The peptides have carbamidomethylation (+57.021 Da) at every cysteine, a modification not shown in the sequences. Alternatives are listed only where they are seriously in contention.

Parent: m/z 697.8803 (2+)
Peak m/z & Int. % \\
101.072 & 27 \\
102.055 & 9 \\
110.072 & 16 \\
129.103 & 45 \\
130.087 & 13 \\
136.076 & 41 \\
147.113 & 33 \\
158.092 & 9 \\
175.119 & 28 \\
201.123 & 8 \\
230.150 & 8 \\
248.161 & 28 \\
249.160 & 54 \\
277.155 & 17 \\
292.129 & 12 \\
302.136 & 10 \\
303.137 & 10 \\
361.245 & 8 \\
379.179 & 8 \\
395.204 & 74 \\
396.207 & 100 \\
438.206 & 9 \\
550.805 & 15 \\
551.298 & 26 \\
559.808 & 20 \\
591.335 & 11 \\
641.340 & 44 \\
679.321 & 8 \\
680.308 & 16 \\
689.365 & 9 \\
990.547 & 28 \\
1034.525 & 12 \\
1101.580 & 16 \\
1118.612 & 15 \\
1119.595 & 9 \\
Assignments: {"y(1) +K": 147.11, "y(2) +T": 248.16, "y(3) +I": 361.25, "y(5) +TE": 591.34, "y(9)": 990.55, "y(10) +Q": 1118.61, "y(10)^2": 559.81, "y(11)^2 +Y": 641.34, "b(2) +IY": 277.16, "b(9)": 1034.53, "y(1)-H2O": 129.10, "y(1)-NH3": 130.09, "y(2)-H2O": 230.15, "y(10)-NH3": 1101.58, "y(10)-H2O^2": 550.81, "y(10)-NH3^2": 551.30, "a(2)": 249.16, "precursor-NH3^2": 689.37, "internal VT": 201.12, "internal YQ": 292.13, "imm. Q": 101.07, "imm. E": 102.06, "imm. Y": 136.08}
Possible peptides:
* IYQGDKVTEITK (confidence 99%)
Chemical formula: C62H103N15O21
Mass error: +0.5 ppm
Intensity explained: 63%
Backbone bonds with an ion: 7 of 11
Observed mass: 1393.746 Da
Order taken from the database: G4-V7, T8-E9

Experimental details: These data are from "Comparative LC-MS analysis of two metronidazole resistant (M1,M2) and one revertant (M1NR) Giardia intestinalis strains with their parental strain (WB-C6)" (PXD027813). The sample derives from Giardia lamblia ATCC 50803. Experimental condition: material: trophozoite cells; medium: TYI-S-33; strain: WB-C6; genotype: parental, metronidazole sensitive. Proteins were subjected to digestion with trypsin. Spectra were recorded on Q Exactive Plus using HCD fragmentation.